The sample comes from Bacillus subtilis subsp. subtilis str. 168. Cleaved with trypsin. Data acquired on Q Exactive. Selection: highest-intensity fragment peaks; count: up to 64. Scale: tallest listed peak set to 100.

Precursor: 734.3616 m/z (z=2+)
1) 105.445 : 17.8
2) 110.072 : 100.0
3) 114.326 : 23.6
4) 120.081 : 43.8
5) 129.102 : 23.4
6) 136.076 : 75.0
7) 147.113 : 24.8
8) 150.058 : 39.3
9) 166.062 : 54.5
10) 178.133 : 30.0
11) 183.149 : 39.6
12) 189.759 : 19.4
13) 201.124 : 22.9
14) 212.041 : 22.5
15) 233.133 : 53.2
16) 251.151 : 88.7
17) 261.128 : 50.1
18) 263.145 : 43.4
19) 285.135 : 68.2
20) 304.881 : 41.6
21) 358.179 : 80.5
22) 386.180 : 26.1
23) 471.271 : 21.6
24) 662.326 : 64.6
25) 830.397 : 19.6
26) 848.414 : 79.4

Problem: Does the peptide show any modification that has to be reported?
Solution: Yes, oxidation on M9.

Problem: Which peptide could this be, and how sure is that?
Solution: FHTIYWPIM[+15.9949]LM
Reliability: 95%
Other possibilities: FHTIYWP[+15.9949]IMLM (5%)
The doubt is over which residue is modified.

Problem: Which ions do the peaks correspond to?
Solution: H immonium (110.072), F immonium (120.081), Y immonium (136.076), y1 (150.058), internal IM[+15.9949]-CO (233.133), internal IM[+15.9949] (261.128), y2 (263.145), b2 (285.135), internal PIM[+15.9949] (358.179), b3 (386.180), b5 (662.326), b6-H2O (830.397), b6 (848.414)

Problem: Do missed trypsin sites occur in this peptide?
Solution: None.

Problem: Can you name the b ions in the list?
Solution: b2, b3, b5 and b6.

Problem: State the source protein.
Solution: Methionine--tRNA ligase (metG, P37465), residues 279 to 289.

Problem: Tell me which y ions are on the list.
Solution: y1 and y2.